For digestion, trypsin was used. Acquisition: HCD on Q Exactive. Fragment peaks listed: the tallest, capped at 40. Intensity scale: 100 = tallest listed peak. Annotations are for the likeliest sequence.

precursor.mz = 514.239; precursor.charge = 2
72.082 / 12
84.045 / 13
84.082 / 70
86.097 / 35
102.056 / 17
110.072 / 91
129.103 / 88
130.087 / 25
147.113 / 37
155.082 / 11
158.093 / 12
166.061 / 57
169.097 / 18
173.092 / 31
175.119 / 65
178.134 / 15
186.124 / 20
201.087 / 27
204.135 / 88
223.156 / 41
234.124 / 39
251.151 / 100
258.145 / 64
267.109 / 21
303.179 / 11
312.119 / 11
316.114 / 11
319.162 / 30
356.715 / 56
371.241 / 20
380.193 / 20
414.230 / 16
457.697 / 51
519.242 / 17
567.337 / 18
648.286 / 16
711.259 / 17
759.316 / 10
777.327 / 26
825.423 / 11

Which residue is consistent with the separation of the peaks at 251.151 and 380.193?
Subtraction gives 129.042, which matches the residue mass of glutamate (E) (129.043).

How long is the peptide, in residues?
Peptide length = 9 residues.

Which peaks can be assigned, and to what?
147.113 [y1], 204.135 [y2], 319.162 [y3], 519.242 [y5], 648.286 [y6], 777.327 [y7], 457.697 [y8(2+)], 251.151 [b2], 380.193 [b3], 129.103 [y1-H2O], 130.087 [y1-NH3], 186.124 [y2-H2O], 759.316 [y7-H2O], 223.156 [a2], 173.092 [int. EA-CO], 201.087 [int. EA], 267.109 [int. HE], 316.114 [int. AED], 84.045 [E-H2O immonium], 84.082 [K-NH3 immonium], 86.097 [L/I immonium], 102.056 [E immonium], 110.072 [H immonium]

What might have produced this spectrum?
LHEEAEDGK
Certainty: near certain

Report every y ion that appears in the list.
y1, y2, y3, y5, y6, y7 and y8.

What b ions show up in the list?
b2 and b3.

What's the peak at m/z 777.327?
The annotation at m/z 777.327 is y7, which stands for the last 7 residues (EEAEDGK), charge 1+.

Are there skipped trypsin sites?
It has none.